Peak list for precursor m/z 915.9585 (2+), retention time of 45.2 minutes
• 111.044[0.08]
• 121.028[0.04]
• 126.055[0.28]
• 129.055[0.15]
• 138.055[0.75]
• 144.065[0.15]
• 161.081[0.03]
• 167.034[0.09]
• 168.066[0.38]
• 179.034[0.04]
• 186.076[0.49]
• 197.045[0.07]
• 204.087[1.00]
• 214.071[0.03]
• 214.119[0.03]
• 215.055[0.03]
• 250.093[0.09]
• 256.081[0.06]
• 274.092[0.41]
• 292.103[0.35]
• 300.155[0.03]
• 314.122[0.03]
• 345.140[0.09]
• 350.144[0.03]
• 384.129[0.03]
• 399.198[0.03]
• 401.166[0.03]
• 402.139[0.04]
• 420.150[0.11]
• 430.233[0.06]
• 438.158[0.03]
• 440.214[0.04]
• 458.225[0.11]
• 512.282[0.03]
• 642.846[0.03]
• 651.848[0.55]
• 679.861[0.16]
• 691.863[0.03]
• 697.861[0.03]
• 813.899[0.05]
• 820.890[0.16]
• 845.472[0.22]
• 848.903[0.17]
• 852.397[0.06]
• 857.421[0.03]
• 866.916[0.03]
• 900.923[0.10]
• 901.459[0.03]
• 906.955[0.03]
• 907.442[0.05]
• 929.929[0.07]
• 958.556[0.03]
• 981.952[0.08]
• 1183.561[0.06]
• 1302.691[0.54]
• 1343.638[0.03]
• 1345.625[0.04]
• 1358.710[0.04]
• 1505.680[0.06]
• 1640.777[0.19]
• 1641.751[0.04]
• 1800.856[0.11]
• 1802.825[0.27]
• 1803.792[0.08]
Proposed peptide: VNNALLKKEDEEGGESV
Estimated confidence: 0.90
Could also be: none close
Elemental formula: C76H127N21O31 | Mass error: +1.0 ppm | Matched intensity: 5% | Neutral mass: 1829.902 Da | Residues whose order the peaks leave open: V1-N2, N3-A4, L6-E15
Assignments: 214.12 [b2] | 399.20 [b4] | 512.28 [b5] | 813.90 [b15++] | 848.90 [b16-NH3++] | 857.42 [b16++] | 906.96 [precursor-H2O++] | 907.44 [precursor-NH3++]

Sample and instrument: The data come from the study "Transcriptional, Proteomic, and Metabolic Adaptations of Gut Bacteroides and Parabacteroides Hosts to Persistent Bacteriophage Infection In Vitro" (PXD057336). Protein cleavage by trypsin. Recorded with HCD fragmentation (instrument: Orbitrap Exploris 480).